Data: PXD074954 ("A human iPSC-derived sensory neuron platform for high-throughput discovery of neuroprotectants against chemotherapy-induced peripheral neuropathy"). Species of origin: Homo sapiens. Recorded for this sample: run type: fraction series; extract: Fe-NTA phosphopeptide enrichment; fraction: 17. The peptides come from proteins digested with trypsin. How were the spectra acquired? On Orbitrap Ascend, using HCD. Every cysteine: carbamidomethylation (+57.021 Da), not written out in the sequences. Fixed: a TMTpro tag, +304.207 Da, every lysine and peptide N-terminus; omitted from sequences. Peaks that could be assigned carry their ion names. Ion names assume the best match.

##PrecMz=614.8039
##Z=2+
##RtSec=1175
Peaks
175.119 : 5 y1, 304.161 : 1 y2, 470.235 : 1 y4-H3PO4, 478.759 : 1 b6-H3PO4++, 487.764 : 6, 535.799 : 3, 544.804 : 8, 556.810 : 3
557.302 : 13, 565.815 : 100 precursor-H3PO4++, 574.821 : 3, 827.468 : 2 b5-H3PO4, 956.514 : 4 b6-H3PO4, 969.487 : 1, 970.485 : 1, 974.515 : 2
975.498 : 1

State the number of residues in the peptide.
Peptide length = 7 residues.

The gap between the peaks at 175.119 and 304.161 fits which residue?
The residue matching the gap of 129.042 is glutamate (E), residue mass 129.043.

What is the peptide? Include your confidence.
#1 ERAPS[Phospho]ER - 99%

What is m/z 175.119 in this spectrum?
m/z 175.119 is labelled y1, which refers to the last residue (R), charge 1+.